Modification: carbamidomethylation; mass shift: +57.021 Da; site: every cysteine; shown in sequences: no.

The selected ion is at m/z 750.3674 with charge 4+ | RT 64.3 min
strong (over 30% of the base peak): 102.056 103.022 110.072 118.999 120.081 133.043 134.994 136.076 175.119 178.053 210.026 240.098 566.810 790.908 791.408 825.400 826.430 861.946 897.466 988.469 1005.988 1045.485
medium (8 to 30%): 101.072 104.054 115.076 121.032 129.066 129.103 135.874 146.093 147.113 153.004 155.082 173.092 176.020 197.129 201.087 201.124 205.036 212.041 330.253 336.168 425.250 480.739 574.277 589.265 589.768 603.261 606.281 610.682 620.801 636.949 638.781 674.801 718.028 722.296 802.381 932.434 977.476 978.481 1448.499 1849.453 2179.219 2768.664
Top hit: PGGAHGPPPGYGCAAAGYLDGRLEPLYER [0.90]
Chemical formula: C133H196N38O40S
Calculated monoisotopic mass: 2997.4192 Da
Precursor error: +7.1 ppm
Cleavages seen: 12 of 28
From protein: CCAAT/enhancer-binding protein alpha (CEBPA, P49715)
Protein positions: 121-149
Species: Homo sapiens
Neutral mass: 2997.440 Da
Identified fragments:
861.946  y15++
136.076  imm(Y)
897.466  y16++
826.430  y14++
825.400  b10+
175.119  y1+
1005.988  y18++
110.072  imm(H)
790.908  y13++
133.043  imm(C(cam))
102.056  imm(E)
1045.485  b12+
988.469  b11+
566.810  y9++
638.781  b14++
101.072  GA-CO internal
129.066  GA internal
603.261  b13++
155.082  b2+
977.476  y17++
336.168  b8++
574.277  b7+

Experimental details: The sample material stems from Homo sapiens. How were the ions fragmented? By HCD.